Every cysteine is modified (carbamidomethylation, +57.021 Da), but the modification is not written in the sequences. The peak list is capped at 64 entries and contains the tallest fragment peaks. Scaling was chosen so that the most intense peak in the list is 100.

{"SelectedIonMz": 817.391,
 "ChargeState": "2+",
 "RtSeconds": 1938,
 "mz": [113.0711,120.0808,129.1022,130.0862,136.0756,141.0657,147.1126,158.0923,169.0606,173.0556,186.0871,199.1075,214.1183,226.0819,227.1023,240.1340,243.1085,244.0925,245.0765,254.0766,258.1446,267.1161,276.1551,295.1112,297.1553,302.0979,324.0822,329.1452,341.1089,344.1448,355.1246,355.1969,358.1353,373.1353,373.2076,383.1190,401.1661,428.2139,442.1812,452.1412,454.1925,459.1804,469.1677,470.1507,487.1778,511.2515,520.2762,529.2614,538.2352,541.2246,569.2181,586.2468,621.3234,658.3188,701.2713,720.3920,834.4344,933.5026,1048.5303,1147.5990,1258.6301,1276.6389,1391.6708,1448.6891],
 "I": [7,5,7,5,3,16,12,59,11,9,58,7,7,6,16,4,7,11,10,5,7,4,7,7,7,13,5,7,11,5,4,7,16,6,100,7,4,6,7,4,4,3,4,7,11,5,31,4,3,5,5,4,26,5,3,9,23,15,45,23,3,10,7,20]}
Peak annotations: 147.1126: y(1), 276.1551: y(2), 373.2076: y(3), 520.2762: y(4), 621.3234: y(5), 720.3920: y(6), 834.4344: y(7), 933.5026: y(8), 1048.5303: y(9), 1147.5990: y(10), 1276.6389: y(11), 1391.6708: y(12), 1448.6891: y(13), 186.0871: b(2), 243.1085: b(3), 358.1353: b(4), 487.1778: b(5), 586.2468: b(6), 701.2713: b(7), 129.1022: y(1)-H2O, 130.0862: y(1)-NH3, 258.1446: y(2)-H2O, 355.1969: y(3)-H2O, 1258.6301: y(11)-H2O, 169.0606: b(2)-NH3, 226.0819: b(3)-NH3, 341.1089: b(4)-NH3, 469.1677: b(5)-H2O, 470.1507: b(5)-NH3, 569.2181: b(6)-NH3, 158.0923: a(2), 459.1804: a(5), 173.0556: internal GD, 199.1075: internal PE-CO, 214.1183: internal VN, 227.1023: internal PE, 244.0925: internal AGD, 245.0765: internal DE, 302.0979: internal GDE, 329.1452: internal DVN, 344.1448: internal DEV, 373.1353: internal AGDE, 401.1661: internal GDEV, 428.2139: internal VDVN, 120.0808: imm. F
Putative IDs: {"NAGDEVDVNVTFPEK": 0.99}
Elemental formula: C70H108N18O27 | Theoretical neutral mass: 1632.7631 Da | Matched intensity: 86% | Bonds covered: 13 of 14 | From protein: Trigger factor (tig, C7GE02) | Residues: 208-222 | Organism: Roseburia intestinalis | Neutral mass: 1632.767 Da | Order taken from the database: N1-A2

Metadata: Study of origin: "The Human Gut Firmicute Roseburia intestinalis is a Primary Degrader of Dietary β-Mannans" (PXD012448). Sampled organism(s): Roseburia intestinalis L1-82. Recorded for this sample: strain: L1-82; genome: PRJNA30005; medium: YCFA with 0.5% glucose; time: mid-exponential phase. Protein digestion was performed with trypsin. Mass spectrometer: Q Exactive. Fragmentation method: HCD.